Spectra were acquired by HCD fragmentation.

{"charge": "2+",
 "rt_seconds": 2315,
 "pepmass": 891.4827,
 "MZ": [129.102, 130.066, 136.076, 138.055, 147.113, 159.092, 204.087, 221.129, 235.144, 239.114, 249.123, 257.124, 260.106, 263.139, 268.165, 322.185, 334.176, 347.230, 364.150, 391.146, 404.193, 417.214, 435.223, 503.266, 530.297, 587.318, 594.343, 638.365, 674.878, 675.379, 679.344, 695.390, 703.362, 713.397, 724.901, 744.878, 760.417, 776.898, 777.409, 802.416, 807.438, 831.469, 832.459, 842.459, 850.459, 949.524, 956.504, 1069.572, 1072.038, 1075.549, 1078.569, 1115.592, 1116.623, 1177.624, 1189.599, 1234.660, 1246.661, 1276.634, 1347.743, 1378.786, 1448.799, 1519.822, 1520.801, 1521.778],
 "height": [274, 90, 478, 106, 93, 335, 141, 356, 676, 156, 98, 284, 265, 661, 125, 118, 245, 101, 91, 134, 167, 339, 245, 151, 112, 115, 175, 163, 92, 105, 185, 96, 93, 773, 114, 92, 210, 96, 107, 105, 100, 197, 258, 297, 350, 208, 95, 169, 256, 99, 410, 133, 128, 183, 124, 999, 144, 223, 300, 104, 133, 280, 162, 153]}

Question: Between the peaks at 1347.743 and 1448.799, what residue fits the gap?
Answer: A residue mass of 101.048, that of threonine (T), matches the observed gap of 101.056.

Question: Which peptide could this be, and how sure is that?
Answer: YVATLGVEVHPLVFHT - firm, 99%

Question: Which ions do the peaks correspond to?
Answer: [(257.124, "y2"), (404.193, "y3"), (503.266, "y4"), (713.397, "y6"), (850.459, "y7"), (949.524, "y8"), (1078.569, "y9"), (1177.624, "y10"), (1234.660, "y11"), (1347.743, "y12"), (1448.799, "y13"), (724.901, "y13^2"), (1519.822, "y14"), (760.417, "y14^2"), (263.139, "b2"), (334.176, "b3"), (435.223, "b4"), (1069.572, "b10"), (1378.786, "b13"), (239.114, "y2-18"), (695.390, "y6-18"), (417.214, "b4-18"), (530.297, "b5-18"), (587.318, "b6-18"), (235.144, "a2"), (594.343, "internal-PLVFH"), (136.076, "Y immonium")]